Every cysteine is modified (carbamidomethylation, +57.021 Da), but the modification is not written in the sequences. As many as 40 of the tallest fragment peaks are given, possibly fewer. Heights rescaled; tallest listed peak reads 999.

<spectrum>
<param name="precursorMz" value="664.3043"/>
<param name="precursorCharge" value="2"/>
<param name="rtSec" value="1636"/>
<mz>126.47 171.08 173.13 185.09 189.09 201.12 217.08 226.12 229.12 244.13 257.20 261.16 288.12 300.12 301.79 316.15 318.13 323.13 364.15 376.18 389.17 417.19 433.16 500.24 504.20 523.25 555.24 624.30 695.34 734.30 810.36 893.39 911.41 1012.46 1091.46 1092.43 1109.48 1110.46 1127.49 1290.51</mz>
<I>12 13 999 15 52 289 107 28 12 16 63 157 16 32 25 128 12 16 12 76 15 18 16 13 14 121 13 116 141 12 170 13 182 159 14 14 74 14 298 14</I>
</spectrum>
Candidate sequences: {"SLDTTDATFDNK": "99%"}
Modifications: none | Molecular formula: C55H86N14O24 | Precursor error: +0.1 ppm | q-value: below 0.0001 | From protein: Uncharacterized protein (SMACR_02523, A0A8S8ZLI7) | Protein positions: 218-229 | Species: Sordaria macrospora | Neutral mass: 1326.594 Da
Identified fragments: {"a2": 173.13, "y10": 1127.49, "b2": 201.12, "y8": 911.41, "y7": 810.36, "y9": 1012.46, "y2": 261.16, "y6": 695.34, "b3": 316.15, "y4": 523.25, "y5": 624.30, "internal DT": 217.08, "y3": 376.18, "y10-H2O": 1109.48, "internal DT-CO": 189.09, "internal DTT-H2O": 300.12, "b4": 417.19, "internal TDA": 288.12, "y2-NH3": 244.13, "internal DTTD": 433.16, "internal TTDA": 389.17, "y10-NH3": 1110.46, "y10-H2O²⁺": 555.24, "b5-H2O": 500.24, "internal LD": 229.12, "internal DTT": 318.13, "internal TFD": 364.15}

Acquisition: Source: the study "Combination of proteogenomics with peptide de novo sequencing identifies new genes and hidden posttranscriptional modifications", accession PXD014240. The biological material was derived from Sordaria macrospora. Recorded for this sample: strain: R19027 (wild type); genotype: wild type; genome: PRJNA391581; material: mycelium; time: 7 days; medium: BMM liquid medium; method: trypsin digestion, pH 8. The enzyme used for digestion was trypsin.